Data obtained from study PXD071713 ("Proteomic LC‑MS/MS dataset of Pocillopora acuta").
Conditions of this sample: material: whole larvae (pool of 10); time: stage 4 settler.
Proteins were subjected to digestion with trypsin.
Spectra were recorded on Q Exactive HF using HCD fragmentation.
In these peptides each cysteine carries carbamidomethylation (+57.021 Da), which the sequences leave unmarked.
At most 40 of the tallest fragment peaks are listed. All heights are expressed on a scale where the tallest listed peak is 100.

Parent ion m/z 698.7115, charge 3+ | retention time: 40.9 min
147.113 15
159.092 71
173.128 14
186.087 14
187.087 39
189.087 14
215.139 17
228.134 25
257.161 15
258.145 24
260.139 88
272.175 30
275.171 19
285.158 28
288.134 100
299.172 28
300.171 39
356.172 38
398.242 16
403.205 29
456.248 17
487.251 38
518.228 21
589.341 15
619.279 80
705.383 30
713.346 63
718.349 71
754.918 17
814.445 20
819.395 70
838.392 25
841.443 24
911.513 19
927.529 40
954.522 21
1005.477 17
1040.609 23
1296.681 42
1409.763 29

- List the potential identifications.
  {"TWINAVLGGEVLKPEPDQK": "99%"}

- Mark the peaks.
  147.113,y1
159.092,imm. W
186.087,int NA
187.087,y3-NH3 2+
228.134,int IN
257.161,y2-H2O
258.145,y2-NH3
260.139,a2
272.175,int WI-CO
275.171,y2
285.158,int NAV
288.134,b2
299.172,int INA
300.171,int WI
398.242,int INAV
487.251,y4
705.383,y13 2+
713.346,y6
754.918,y14 2+
841.443,y7
954.522,y8
1296.681,y12
1409.763,y13